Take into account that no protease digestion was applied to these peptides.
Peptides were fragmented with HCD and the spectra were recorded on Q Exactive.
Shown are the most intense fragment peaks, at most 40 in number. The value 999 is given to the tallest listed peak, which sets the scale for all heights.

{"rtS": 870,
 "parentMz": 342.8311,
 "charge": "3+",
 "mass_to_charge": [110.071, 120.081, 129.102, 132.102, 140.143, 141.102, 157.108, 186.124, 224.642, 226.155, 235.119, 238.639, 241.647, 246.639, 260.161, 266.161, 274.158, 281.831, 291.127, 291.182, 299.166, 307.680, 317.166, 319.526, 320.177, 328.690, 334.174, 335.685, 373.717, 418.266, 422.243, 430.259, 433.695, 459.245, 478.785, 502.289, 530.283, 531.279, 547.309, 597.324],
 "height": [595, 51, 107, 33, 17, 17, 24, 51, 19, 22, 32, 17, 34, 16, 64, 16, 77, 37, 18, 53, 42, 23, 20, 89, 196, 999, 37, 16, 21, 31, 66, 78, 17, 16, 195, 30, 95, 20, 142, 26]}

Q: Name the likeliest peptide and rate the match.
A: RYRACTDAA
Estimated probability: 98%

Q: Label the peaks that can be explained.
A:
* 238.639 = b3^2+
* 547.309 = b4
* 274.158 = b4^2+
* 459.245 = b3-NH3
* 530.283 = b4-NH3

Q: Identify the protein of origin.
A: Kinesin-like protein KIF7 (KIF7, Q2M1P5), residues 411 to 419.

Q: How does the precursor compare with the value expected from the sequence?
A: Against the calculated m/z of 342.8310, the error is +0.2 ppm.